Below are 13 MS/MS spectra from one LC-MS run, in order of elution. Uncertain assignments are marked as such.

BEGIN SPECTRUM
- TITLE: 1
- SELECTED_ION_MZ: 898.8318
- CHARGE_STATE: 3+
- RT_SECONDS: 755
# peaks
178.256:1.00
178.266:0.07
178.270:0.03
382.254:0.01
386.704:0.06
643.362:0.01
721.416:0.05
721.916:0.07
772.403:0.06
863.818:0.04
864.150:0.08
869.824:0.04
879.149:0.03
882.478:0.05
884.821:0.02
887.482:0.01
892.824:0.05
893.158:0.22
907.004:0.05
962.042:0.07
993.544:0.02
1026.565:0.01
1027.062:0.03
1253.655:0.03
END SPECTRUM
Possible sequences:
  PKRKAEGDAKGDKAKVKDEPQRRS - possible
What each peak is: 382.254 b3 | 386.704 y6++ | 643.362 y5 | 721.416 y12++ | 721.916 y12++ 13C | 772.403 y6 | 882.478 b8 | 892.824 p-H2O+++ | 893.158 p-NH3+++ | 907.004 y16++ | 962.042 b18++ | 1026.565 b19++ | 1253.655 b12

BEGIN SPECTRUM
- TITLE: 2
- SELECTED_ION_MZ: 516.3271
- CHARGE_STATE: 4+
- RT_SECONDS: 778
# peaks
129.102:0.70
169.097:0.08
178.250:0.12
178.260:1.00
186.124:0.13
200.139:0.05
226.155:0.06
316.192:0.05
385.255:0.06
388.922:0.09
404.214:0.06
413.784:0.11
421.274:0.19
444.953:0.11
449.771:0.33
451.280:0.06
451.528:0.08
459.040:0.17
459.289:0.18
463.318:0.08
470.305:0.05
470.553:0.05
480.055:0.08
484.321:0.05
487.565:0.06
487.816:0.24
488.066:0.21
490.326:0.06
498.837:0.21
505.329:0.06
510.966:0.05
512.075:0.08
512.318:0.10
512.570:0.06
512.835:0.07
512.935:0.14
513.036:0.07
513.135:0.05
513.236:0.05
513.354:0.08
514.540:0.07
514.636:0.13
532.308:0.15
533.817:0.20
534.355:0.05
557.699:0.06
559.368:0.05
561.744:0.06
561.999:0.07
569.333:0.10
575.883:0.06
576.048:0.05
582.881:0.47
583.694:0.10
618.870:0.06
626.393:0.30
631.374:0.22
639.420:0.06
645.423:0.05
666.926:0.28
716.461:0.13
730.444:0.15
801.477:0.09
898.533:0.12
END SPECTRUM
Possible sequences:
  GKKAKGKKVAPAPAVVKKQE - confident
Modified residues: none | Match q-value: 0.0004 | Residues the ladder does not order: G1-K2, G6-K8, P11-A12, K18-E20
What each peak is: 169.097 b2-NH3 | 186.124 b2 | 200.139 internal KA | 316.192 y5++ | 385.255 b4 | 388.922 b12+++ | 404.214 y3 | 413.784 b8++ | 421.274 b13+++ | 444.953 b14+++ | 449.771 y8++ | 463.318 b9++ | 484.321 internal VKKQ | 490.326 b10-NH3++ | 498.837 b10++ | 513.354 b5 | 532.308 y4 | 533.817 y10++ | 569.333 y11++ | 582.881 b12++ | 583.694 y17+++ | 618.870 y12++ | 626.393 y18+++ | 631.374 y5 | 666.926 b14++ | 716.461 b15++ | 730.444 y6 | 801.477 y7 | 898.533 y8

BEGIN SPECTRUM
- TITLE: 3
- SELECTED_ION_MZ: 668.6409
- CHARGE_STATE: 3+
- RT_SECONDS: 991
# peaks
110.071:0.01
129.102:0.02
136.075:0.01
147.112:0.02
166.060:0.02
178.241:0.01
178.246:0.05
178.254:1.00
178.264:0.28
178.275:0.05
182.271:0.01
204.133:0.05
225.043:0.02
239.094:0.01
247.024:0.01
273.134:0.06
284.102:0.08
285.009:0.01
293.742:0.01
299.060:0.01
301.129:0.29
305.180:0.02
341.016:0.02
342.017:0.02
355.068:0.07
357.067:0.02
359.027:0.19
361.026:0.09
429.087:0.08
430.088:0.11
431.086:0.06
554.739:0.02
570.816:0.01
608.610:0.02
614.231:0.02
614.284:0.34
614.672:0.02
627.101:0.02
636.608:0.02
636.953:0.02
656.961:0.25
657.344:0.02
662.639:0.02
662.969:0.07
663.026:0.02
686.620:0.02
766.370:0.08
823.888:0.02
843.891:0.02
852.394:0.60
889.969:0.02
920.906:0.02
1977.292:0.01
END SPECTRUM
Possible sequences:
  YHGDGQSYRGTSSTTTTGK - probable
Modified residues: none | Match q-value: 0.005 | Residues the ladder does not order: G5-T16
What each peak is: 110.071 immonium H | 129.102 y1-H2O | 136.075 immonium Y | 147.112 y1 | 204.133 y2 | 273.134 a2 | 301.129 b2 | 305.180 y3 | 614.284 y18+++ | 662.639 p-H2O+++ | 662.969 p-NH3+++ | 766.370 y15++ | 823.888 y16++ | 852.394 y17++

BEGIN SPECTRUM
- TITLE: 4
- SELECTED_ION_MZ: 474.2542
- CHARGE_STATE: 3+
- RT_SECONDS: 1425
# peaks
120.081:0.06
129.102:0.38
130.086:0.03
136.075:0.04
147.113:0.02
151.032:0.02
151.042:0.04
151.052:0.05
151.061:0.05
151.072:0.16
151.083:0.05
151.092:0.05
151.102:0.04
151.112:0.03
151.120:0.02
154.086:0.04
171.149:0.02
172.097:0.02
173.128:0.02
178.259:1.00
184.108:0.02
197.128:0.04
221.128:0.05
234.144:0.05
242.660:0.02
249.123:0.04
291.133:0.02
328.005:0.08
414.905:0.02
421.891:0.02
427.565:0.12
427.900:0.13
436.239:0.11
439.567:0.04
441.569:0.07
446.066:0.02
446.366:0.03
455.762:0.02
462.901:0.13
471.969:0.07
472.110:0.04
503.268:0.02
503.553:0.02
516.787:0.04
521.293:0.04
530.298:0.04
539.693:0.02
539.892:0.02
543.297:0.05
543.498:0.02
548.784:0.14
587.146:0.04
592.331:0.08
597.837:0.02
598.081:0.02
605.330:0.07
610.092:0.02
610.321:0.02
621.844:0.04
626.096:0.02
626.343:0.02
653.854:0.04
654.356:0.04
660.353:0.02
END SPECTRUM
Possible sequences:
  NPIM[Oxidation]QTKASSISK - probable
Modified residues: oxidation on M4 | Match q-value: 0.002 | Residues the ladder does not order: M4-K7, S9-I11
What each peak is: 129.102 y1-H2O | 130.086 y1-NH3 | 147.113 y1 | 184.108 a2 | 234.144 y2 | 436.239 y12+++ | 516.787 y10-CH4SO++ | 521.293 y5 | 548.784 y10++ | 592.331 y6 | 605.330 y11++ | 653.854 y12++ | 654.356 y12++ 13C

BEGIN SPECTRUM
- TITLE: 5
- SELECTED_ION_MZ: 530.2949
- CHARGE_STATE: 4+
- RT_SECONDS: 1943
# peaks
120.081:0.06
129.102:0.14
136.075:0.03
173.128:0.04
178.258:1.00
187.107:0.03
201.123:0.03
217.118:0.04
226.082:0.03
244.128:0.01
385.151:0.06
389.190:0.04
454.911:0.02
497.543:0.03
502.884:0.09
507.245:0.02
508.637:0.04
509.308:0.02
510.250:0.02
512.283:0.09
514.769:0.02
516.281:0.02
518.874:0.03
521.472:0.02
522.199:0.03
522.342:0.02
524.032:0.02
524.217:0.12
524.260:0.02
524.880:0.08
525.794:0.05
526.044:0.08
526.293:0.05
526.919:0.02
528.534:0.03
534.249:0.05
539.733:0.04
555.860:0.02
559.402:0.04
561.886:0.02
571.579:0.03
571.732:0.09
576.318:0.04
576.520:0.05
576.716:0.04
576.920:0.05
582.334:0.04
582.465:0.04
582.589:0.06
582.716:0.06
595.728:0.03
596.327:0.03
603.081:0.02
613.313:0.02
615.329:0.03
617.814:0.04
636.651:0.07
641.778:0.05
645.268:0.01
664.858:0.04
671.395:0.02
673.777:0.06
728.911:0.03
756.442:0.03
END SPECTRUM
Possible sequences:
  LRPLFEKKSLEDKTERE - probable
Modified residues: none | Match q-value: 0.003 | Residues the ladder does not order: L1-E6, K8-S9, L10-E11, T14-E17
What each peak is: 120.081 immonium F | 389.190 y6++ | 454.911 y11+++ | 510.250 y8++ | 525.794 p-H2O++++ | 526.044 p-H2O++++ 13C | 526.293 p-H2O++++ 13C2 | 534.249 y4 | 617.814 y10++ | 671.395 b11++ | 728.911 b12++ | 756.442 b6

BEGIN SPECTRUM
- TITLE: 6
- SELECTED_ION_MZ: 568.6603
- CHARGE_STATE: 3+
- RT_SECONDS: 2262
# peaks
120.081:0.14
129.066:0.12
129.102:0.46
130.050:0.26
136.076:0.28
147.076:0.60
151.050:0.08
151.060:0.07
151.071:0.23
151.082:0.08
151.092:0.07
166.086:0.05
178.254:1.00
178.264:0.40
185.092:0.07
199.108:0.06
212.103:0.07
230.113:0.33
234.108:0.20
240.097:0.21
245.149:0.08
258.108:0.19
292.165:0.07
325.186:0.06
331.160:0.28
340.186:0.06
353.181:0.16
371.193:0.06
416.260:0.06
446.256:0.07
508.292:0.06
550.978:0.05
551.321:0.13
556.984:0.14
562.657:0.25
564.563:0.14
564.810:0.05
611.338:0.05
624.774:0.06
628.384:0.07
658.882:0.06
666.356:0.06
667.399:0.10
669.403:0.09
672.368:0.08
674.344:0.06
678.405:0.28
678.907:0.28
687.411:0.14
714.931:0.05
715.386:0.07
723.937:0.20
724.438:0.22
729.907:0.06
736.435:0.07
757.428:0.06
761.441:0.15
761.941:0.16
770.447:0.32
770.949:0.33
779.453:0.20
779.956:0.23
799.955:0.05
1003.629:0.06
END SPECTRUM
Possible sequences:
  EQIYKLAKKGLTPSQ - probable
Modified residues: none | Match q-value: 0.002 | Residues the ladder does not order: E1-Q2, Y4-T12
What each peak is: 129.066 y1-H2O | 130.050 y1-NH3 | 136.076 immonium Y | 147.076 y1 | 185.092 internal PS | 199.108 internal TP | 230.113 a2 | 234.108 y2 | 240.097 b2-H2O | 258.108 b2 | 292.165 internal YK | 331.160 y3 | 353.181 b3-H2O | 371.193 b3 | 562.657 p-H2O+++ | 658.882 y12-NH3++ | 667.399 y12++ | 678.405 b12-H2O++ | 678.907 b12-H2O++ 13C | 687.411 b12++ | 714.931 y13-H2O++ | 723.937 y13++ | 724.438 y13++ 13C | 757.428 b6-H2O | 770.447 b14-H2O++ | 770.949 b14-H2O++ 13C | 779.453 b14++ | 779.956 b14++ 13C

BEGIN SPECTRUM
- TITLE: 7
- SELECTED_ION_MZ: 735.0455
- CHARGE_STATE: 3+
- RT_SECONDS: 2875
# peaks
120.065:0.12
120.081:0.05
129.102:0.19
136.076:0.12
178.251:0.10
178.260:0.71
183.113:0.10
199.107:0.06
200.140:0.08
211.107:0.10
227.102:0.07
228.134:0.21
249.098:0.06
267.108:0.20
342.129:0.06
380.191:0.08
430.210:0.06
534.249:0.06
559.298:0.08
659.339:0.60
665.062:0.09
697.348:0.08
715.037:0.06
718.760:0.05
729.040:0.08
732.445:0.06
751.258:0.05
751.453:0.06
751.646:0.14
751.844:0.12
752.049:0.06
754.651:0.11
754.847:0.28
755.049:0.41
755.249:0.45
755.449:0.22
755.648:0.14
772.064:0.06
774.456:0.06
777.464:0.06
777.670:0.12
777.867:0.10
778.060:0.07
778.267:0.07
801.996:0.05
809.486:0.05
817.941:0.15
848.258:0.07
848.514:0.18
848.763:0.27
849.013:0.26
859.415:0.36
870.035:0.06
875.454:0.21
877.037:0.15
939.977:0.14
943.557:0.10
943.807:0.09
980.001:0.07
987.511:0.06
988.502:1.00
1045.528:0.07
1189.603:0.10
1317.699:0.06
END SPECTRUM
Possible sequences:
  INPEDGFIKTTKPLDREET - confident
Modified residues: none | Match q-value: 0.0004 | Residues the ladder does not order: G6-I8, P13-D15, R16-E18
What each peak is: 120.065 y1 | 120.081 immonium F | 200.140 a2 | 211.107 b2-NH3 | 228.134 b2 | 342.129 internal PED | 430.210 y7++ | 534.249 y4 | 659.339 y17+++ | 697.348 y18+++ | 729.040 p-H2O+++ | 817.941 y14++ | 859.415 y7 | 875.454 y15++ | 939.977 y16++ | 987.511 y8 | 988.502 y17++ | 1045.528 y18++ | 1189.603 y10 | 1317.699 y11

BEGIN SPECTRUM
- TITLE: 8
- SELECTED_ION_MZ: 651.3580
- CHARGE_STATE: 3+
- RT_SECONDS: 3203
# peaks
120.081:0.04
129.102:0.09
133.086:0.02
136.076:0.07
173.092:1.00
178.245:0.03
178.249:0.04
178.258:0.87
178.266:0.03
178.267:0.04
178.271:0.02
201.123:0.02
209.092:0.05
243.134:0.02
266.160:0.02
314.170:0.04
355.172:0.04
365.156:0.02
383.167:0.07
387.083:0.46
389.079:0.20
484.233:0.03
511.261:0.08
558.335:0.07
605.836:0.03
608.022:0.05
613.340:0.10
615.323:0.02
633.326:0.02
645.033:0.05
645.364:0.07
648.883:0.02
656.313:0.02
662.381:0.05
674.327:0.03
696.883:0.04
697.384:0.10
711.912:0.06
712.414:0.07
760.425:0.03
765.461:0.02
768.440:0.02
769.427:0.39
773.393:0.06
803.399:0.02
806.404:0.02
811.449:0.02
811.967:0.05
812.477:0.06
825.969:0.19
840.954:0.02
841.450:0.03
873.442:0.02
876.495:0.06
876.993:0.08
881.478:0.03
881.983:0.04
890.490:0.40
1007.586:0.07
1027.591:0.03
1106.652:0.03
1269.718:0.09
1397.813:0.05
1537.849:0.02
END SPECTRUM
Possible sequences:
  ASSHKYVPRAILVDLEPG - confident
Modified residues: none | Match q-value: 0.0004 | Residues the ladder does not order: A1-H4, P8-I11, P17-G18
What each peak is: 136.076 immonium Y | 173.092 y2 | 243.134 internal LE | 266.160 internal HK | 355.172 a4 | 365.156 b4-H2O | 383.167 b4 | 511.261 b5 | 605.836 b11++ | 656.313 b6-H2O | 662.381 b12++ | 674.327 b6 | 711.912 b13++ | 712.414 b13++ 13C | 760.425 b14-H2O++ | 769.427 b14++ | 773.393 b7 | 825.969 b15++ | 881.478 b16-H2O++ | 881.983 b16-NH3++ | 890.490 b16++ | 1537.849 b14

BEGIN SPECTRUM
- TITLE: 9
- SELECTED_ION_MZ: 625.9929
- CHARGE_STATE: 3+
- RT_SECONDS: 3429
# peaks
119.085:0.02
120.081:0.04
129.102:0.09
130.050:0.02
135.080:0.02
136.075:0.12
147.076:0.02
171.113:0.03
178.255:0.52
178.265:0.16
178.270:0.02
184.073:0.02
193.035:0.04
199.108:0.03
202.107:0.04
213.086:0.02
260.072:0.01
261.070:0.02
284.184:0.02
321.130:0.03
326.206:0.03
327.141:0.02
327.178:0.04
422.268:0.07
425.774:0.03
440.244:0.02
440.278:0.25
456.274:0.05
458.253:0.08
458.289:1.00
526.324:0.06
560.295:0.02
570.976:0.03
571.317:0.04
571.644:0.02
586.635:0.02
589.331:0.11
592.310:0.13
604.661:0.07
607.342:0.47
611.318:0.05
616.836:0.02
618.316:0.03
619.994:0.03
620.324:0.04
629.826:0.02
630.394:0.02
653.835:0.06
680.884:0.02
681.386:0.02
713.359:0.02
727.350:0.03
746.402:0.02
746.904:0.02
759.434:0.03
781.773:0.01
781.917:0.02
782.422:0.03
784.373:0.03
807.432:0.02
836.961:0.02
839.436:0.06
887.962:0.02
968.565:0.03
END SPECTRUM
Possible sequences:
  TPDAMKAAM[Oxidation]ALEKKLNQ - probable
Modified residues: oxidation on M9 | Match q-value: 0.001 | Residues the ladder does not order: A7-L11, K13-N16
What each peak is: 130.050 y1-NH3 | 147.076 y1 | 171.113 a2 | 199.108 b2 | 592.310 y16+++ | 604.661 p-CH4SO+++ | 616.836 y11++ | 619.994 p-H2O+++ | 620.324 p-NH3+++ | 630.394 y5 | 680.884 y12++ | 681.386 y12++ 13C | 746.402 y13++ | 746.904 y13++ 13C | 759.434 y6 | 781.917 y14++ | 782.422 y14++ 13C | 807.432 y15-CH4SO++ | 839.436 y15++ | 887.962 y16++

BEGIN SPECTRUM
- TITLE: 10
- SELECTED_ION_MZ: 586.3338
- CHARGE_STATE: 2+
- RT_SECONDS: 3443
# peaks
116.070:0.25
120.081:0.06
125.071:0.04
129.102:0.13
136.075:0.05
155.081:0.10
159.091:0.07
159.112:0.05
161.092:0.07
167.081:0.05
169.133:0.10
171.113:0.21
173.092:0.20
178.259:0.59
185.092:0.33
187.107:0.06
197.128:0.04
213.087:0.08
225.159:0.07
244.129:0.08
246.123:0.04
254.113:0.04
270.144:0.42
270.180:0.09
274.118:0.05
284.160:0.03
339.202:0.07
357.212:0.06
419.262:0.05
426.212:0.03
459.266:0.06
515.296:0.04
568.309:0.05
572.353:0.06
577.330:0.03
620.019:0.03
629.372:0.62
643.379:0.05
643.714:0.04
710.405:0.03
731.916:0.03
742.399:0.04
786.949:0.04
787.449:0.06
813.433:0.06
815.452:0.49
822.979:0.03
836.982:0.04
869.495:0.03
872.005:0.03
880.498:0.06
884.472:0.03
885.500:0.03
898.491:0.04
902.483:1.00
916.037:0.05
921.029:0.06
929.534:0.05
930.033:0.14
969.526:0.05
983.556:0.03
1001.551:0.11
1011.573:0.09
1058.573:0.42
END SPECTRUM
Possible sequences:
  IGVSWGLRAAAA - confident
Modified residues: none | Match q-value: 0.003 | Residues the ladder does not order: none
What each peak is: 159.091 immonium W | 159.112 internal VS-CO | 161.092 y2 | 171.113 b2 | 187.107 internal VS | 244.129 internal GVS | 246.123 internal SW-CO | 270.180 b3 | 274.118 internal SW | 339.202 b4-H2O | 357.212 b4 | 459.266 y5 | 572.353 y6 | 577.330 p-H2O++ | 629.372 y7 | 815.452 y8 | 869.495 b8 | 884.472 y9-H2O | 902.483 y9 | 1001.551 y10 | 1011.573 b10 | 1058.573 y11

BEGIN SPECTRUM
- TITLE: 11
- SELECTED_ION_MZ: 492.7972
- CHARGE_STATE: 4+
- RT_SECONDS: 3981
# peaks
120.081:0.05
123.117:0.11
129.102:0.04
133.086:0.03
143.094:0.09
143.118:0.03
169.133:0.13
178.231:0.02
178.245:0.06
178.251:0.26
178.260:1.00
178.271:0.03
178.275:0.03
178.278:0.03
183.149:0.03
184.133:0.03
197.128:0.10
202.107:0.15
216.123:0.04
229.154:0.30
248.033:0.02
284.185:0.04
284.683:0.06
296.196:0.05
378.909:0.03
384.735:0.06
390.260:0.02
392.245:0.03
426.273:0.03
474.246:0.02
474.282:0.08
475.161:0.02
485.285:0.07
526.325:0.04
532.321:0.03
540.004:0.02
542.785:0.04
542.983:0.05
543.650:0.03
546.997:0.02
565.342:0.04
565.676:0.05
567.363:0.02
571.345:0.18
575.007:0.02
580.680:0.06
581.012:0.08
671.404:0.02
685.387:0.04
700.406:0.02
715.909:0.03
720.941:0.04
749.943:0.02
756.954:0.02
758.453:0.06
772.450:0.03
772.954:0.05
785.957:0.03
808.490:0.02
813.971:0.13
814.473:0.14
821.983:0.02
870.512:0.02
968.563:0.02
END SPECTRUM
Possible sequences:
  PVVIKNKTWKFVEGLPI - probable
Modified residues: none | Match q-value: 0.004 | Residues the ladder does not order: P1-V2, I4-K7, T8-F11, E13-G14, P16-I17
What each peak is: 120.081 immonium F | 169.133 a2 | 197.128 b2 | 229.154 y2 | 296.196 b3 | 390.260 b7++ | 542.983 b14+++ | 580.680 b15+++ | 581.012 b15+++ 13C | 671.404 b11++ | 720.941 b12++ | 813.971 b14++ | 814.473 b14++ 13C | 870.512 b15++

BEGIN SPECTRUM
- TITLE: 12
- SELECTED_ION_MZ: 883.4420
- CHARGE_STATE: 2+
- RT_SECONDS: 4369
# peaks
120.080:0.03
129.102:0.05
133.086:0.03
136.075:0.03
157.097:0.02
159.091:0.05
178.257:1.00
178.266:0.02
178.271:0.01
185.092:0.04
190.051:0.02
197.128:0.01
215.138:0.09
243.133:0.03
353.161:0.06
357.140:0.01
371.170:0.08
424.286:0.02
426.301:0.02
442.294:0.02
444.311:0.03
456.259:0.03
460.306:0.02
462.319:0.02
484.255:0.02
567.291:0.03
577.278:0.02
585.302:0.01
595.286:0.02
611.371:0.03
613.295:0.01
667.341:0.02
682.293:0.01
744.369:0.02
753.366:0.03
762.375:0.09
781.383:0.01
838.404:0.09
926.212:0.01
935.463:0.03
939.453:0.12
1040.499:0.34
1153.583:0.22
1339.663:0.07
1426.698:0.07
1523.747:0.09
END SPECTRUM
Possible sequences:
  ELPSWLTTGNYRIES - confident
Modified residues: none | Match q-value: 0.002 | Residues the ladder does not order: E1-L2, Y11-S15
What each peak is: 136.075 immonium Y | 157.097 internal PS-CO | 159.091 immonium W | 185.092 internal PS | 215.138 a2 | 243.133 b2 | 353.161 internal PSW-H2O | 371.170 internal PSW | 484.255 internal LPSW | 585.302 a5 | 595.286 b5-H2O | 613.295 b5 | 667.341 y5 | 753.366 y13-H2O++ | 762.375 y13++ | 781.383 y6 | 838.404 y7 | 939.453 y8 | 1040.499 y9 | 1153.583 y10 | 1339.663 y11 | 1426.698 y12 | 1523.747 y13

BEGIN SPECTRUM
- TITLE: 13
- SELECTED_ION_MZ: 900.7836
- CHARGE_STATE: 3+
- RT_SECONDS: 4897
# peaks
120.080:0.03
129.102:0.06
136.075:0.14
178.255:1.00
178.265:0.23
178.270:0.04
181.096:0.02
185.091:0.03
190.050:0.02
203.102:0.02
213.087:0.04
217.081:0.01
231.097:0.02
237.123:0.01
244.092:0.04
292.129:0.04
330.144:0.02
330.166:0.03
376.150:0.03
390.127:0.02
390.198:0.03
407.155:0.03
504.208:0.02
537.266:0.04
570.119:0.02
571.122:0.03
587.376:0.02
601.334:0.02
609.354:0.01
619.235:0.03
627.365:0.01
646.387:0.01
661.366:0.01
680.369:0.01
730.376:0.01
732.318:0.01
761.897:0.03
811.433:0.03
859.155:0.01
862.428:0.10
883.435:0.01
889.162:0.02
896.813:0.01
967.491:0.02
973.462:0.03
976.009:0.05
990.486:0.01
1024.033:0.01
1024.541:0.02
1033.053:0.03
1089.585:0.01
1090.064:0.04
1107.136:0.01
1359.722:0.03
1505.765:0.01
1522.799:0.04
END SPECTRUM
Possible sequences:
  ETYQDISELVYGAKLQPLDFKEN - probable
Modified residues: none | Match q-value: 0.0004 | Residues the ladder does not order: E1-T2, Y3-Q4, D5-I6, S7-L9, G12-L15, P17-D19, K21-N23
What each peak is: 120.080 immonium F | 136.075 immonium Y | 203.102 a2 | 213.087 b2-H2O | 231.097 b2 | 244.092 y2-H2O | 292.129 internal YGA | 330.166 internal ISE | 376.150 b3-H2O | 390.198 y3 | 407.155 internal YQD | 504.208 b4-H2O | 537.266 y4 | 601.334 internal PLDFK | 619.235 b5-H2O | 680.369 y12++ | 730.376 internal PLDFKE | 732.318 b6-H2O | 761.897 y13++ | 811.433 y14++ | 862.428 y7 | 967.491 y17-NH3++ | 973.462 y8-NH3 | 976.009 y17++ | 990.486 y8 | 1024.033 y18-NH3++ | 1024.541 y18-NH3++ 13C | 1090.064 y19++ | 1359.722 y12 | 1505.765 y13-NH3 | 1522.799 y13

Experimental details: The sample originates from Homo sapiens. The workflow contained no protease digestion step. Fragmentation was carried out by HCD, with Orbitrap Fusion Lumos as the instrument.